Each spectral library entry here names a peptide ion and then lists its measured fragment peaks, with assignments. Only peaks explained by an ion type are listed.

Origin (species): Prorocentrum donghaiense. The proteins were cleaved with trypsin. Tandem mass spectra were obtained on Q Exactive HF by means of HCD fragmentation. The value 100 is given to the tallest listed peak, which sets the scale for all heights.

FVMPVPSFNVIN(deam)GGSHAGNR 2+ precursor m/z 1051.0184
247.144(100) (b2)
1527.728(99) (y15)
755.353(73) (y8)
219.149(53) (a2)
169.133(48) (internal-PV-28)
983.464(46) (y10)
328.168(43) (internal-VMP)
764.367(42) (y15^2+)
870.379(36) (y9)
120.081(34) (immonium F)
1723.846(27) (y17)
197.128(24) (internal-PV)
545.269(21) (internal-PSFNV)
475.235(20) (b4)
175.118(18) (y1)
1196.574(18) (y12)
378.184(15) (b3)
446.202(14) (internal-PSFN)
1082.529(14) (y11)
346.183(13) (y3)
104.053(12) (immonium M)
417.219(10) (y4)
229.099(10) (internal-MP)
314.150(9) (internal-PSF-18)
1430.669(8) (y14)
862.429(8) (y17^2+)
641.315(8) (y6)
332.160(8) (internal-PSF)
1510.705(8) (y15-17)
1343.649(8) (y13)
554.277(7) (y5)
110.071(6) (immonium H)
447.239(6) (a4)
185.092(6) (internal-PS)
201.105(5) (internal-MP-28)
574.299(5) (b5)
1509.716(5) (y15-18)
698.331(5) (y7)
Estimated confidence: 0.99

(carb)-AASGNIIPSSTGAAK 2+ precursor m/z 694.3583
129.102(100) (y1-18)
718.372(79) (y8)
147.113(29) (y1)
831.455(28) (y9)
557.266(20) (b6)
186.089(19) (b2)
130.086(15) (y1-17)
115.050(14) (b1)
259.103(14) (internal-SGN)
444.181(13) (b5)
330.140(13) (b4)
273.118(12) (b3)
312.129(11) (b4-18)
944.539(10) (y10)
212.103(9) (internal-TGA-18)
230.113(7) (internal-TGA)
346.208(6) (y4)
255.108(6) (b3-18)
200.138(3) (y2-18)
285.154(3) (internal-GNI)
Estimated confidence: 0.90